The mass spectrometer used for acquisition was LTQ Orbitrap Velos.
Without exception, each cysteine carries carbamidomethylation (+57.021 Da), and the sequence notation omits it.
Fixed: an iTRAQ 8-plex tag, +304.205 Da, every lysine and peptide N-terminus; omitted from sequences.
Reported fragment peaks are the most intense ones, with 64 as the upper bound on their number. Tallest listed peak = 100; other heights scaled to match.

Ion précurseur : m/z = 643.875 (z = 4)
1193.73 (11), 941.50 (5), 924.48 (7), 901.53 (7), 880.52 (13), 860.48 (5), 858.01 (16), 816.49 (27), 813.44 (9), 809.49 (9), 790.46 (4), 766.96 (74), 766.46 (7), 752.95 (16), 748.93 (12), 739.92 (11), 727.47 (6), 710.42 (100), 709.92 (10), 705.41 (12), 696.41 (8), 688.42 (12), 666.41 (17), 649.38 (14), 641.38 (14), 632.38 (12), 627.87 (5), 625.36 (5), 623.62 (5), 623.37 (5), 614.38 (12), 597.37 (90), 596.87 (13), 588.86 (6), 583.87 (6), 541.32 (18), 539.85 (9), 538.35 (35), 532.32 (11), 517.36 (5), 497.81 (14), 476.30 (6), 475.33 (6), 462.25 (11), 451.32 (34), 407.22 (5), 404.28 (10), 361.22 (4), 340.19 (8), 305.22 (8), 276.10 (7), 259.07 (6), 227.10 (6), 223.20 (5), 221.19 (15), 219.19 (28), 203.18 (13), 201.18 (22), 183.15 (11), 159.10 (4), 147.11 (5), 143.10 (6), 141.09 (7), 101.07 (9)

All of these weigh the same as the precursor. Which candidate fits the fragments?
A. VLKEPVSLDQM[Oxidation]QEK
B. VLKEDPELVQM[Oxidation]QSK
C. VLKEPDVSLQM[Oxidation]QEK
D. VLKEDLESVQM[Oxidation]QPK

B

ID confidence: 99%
Fragment ions:
- 710.42: b7^2
- 597.37: b5^2
- 766.96: b8^2
- 538.35: y2
- 451.32: y1
- 816.49: b9^2
- 666.41: y3
- 649.38: y3-NH3
- 880.52: b10^2
- 462.25: y5-H2O^2
- 1193.73: b5
- 404.28: b1
- 539.85: b4^2
- 101.07: immonium Q
- 813.44: y4
- 340.19: int. PEL
- 305.22: tag ion
- 276.10: int. QM[Oxidation]
- 924.48: y5-NH3
- 475.33: b3^2
- 588.86: b5-NH3^2
- 227.10: int. PE
- 941.50: y5
- 407.22: y4^2
- 627.87: parent-CH4SO^4
- 517.36: b2
- 790.46: int. LKED